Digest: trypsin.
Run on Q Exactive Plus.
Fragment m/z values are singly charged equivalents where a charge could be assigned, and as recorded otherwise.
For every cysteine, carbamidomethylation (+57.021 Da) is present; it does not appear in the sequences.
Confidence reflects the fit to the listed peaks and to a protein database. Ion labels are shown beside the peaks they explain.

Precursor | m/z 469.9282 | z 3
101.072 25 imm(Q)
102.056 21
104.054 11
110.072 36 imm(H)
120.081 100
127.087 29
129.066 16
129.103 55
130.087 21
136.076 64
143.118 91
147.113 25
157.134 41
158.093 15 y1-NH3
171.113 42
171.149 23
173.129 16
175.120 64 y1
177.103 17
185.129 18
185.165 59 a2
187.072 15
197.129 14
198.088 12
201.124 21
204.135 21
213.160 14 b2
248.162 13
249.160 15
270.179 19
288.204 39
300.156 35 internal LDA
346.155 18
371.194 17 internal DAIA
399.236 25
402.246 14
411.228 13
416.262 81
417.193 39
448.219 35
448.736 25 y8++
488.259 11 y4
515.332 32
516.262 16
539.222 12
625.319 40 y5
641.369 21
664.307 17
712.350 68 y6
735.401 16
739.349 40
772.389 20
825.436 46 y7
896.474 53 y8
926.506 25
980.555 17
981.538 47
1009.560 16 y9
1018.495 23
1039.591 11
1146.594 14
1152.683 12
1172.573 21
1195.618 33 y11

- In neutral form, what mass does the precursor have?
  Using (m/z − 1.00728) × 3, the mass is 1406.763 Da.

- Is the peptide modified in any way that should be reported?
  No reportable modification.

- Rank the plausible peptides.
  VLDAIALSHQQGR
ID confidence: very strong

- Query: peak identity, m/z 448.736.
  m/z 448.736 corresponds to y8++, i.e. the last 8 residues (ALSHQQGR), charge 2+.